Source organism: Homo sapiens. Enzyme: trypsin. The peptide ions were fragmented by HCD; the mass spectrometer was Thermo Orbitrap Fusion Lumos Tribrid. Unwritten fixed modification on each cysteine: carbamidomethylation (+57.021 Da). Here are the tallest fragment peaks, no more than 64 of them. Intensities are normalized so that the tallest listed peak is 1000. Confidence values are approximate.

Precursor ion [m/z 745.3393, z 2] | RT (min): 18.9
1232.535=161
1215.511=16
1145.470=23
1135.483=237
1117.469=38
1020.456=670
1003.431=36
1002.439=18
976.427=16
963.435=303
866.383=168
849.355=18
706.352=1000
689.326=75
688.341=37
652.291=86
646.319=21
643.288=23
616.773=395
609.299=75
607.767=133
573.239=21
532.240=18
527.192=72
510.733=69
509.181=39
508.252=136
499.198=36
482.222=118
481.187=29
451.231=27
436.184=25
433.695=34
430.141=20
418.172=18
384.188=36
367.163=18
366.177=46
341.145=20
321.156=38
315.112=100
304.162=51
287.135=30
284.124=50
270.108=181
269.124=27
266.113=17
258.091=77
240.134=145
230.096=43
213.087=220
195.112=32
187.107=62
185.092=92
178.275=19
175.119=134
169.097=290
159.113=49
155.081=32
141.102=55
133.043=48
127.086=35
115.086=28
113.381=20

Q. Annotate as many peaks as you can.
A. 127.086: GP-CO internal, 133.043: C(cam) immonium, 155.081: GP internal, 159.113: a(2), 169.097: b(2)-H2O, 175.119: y(1), 185.092: PD-CO internal, 187.107: b(2), 213.087: PD internal, 230.096: PC-CO internal, 240.134: b(3)-H2O, 258.091: PC internal, 270.108: PDG internal, 284.124: APD internal, 287.135: y(2)-NH3, 304.162: y(2), 315.112: GPC internal, 341.145: APDG internal, 367.163: PDGP internal, 430.141: DGPC internal, 433.695: y(7)²⁺, 451.231: y(3), 482.222: y(8)²⁺, 508.252: y(4), 510.733: y(9)²⁺, 527.192: PDGPC internal, 532.240: PTGFE internal, 607.767: y(11)-H2O²⁺, 609.299: y(5), 616.773: y(11)²⁺, 643.288: y(12)-H2O²⁺, 652.291: y(12)²⁺, 688.341: y(6)-H2O, 689.326: y(6)-NH3, 706.352: y(6), 849.355: y(7)-NH3, 866.383: y(7), 963.435: y(8), 1002.439: y(9)-H2O, 1003.431: y(9)-NH3, 1020.456: y(9), 1117.469: y(10)-H2O, 1135.483: y(10), 1215.511: y(11)-NH3, 1232.535: y(11)

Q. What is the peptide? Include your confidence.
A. VSAPDGPCPTGFER
Confidence: almost certain

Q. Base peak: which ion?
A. m/z 706.352 represents y(6), namely the last 6 residues (PTGFER), charge 1+.

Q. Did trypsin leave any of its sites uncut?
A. The peptide contains none.

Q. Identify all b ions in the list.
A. b2.